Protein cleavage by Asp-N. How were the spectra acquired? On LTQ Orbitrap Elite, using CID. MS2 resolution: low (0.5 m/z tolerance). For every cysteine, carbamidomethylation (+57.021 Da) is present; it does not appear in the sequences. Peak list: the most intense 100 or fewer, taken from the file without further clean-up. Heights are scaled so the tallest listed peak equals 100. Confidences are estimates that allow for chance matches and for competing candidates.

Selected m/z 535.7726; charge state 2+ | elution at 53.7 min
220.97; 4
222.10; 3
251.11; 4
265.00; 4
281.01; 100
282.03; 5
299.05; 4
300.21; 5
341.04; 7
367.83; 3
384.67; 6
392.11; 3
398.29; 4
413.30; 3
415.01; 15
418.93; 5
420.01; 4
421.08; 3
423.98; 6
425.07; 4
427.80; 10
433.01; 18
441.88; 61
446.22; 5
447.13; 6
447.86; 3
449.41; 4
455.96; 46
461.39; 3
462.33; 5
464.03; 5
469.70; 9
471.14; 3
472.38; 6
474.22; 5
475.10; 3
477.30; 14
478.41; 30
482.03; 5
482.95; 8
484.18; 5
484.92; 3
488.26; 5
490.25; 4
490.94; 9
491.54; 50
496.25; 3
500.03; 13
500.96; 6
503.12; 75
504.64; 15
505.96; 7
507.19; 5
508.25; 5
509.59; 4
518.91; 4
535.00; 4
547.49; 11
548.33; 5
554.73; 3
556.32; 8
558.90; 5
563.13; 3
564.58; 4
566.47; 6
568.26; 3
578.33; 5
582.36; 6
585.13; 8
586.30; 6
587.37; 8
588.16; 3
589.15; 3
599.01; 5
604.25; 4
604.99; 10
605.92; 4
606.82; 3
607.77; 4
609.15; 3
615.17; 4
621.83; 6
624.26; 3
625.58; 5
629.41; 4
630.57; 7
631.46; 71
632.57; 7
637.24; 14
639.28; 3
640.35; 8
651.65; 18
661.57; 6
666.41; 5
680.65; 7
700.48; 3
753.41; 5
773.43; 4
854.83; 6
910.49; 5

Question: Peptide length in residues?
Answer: The peptide is 9 residues long.

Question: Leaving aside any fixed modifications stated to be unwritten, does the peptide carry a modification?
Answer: No modifications to list.

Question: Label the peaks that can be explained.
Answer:
- b3-H2O, 300.21
- b4-H2O, 413.30
- y7++, 427.80
- b7++, 455.96
- y8++, 478.41
- b8++, 491.54
- b5, 587.37
- y5, 640.35
- y6, 753.41
- b6, 773.43
- b7, 910.49

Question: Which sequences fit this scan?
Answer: DTTIRWHAA
Confidence: confident
Alternative assignments: none in contention

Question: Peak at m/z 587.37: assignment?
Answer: Identity of m/z 587.37: b5 - the first 5 residues (DTTIR), charge 1+.

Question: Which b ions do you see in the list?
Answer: b5, b6, b7 and b8.